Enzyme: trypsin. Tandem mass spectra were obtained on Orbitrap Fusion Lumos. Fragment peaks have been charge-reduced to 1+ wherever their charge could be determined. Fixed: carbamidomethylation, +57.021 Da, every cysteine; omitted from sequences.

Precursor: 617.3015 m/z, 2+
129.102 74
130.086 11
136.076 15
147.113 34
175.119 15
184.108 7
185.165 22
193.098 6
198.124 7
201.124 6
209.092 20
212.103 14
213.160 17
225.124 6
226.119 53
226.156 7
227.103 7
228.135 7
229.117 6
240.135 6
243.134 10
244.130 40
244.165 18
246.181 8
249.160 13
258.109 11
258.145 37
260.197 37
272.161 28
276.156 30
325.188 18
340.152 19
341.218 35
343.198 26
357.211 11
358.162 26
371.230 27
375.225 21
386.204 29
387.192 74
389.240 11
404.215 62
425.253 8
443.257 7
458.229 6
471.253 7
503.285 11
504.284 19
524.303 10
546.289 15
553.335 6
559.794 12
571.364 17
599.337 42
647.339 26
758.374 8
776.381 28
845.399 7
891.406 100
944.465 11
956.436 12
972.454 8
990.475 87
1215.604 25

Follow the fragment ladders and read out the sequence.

The precursor has m/z 617.3015 and charge 2+, which gives a neutral mass of 1232.588 Da.

The y ladder begins at 19.018 (water plus a proton) and is read from the C-terminus:
y1 147.113: +128.095 = K
y2 260.197: +113.084 = L/I
y3 375.225: +115.028 = tentatively D
y5 546.289: +171.064 = possibly G + N (order not shown)
y6 647.339: +101.050 = T
y7 776.381: +129.042 = E
y8 891.406: +115.025 = D
y9 990.475: +99.069 = V
What is left from the last y ion to MH+: 243.12 = possibly D + K, or G + W, or R + S (order not shown)

b fragments, read from the N-terminus, starting with one proton (1.007):
b2 244.130: +243.123 = possibly D + K, or R + S (order not shown)
b3 343.198: +99.068 = V
b4 458.229: +115.031 = D

Together the steps give [243.123]VDET[171.064][115.028]LK, with each open stretch written as its mass. L = Leu or Ile.

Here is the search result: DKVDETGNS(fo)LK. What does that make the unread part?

DK weighs 243.122, for the gap of 243.123.
GN weighs 171.064, for the gap of 171.064.
S(fo) weighs 115.027, for the gap of 115.028.
The peptide's calculated mass is 1232.588 Da.

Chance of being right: 90%
Annotated peaks: [(129.102, "y1-H2O"), (130.086, "y1-NH3"), (147.113, "y1"), (226.119, "b2-H2O"), (227.103, "b2-NH3"), (244.130, "b2"), (260.197, "y2"), (325.188, "b3-H2O"), (343.198, "b3"), (357.211, "y3-H2O"), (375.225, "y3"), (458.229, "b4"), (471.253, "y4-H2O"), (546.289, "y5"), (559.794, "y10++"), (647.339, "y6"), (758.374, "y7-H2O"), (776.381, "y7"), (891.406, "y8"), (990.475, "y9")]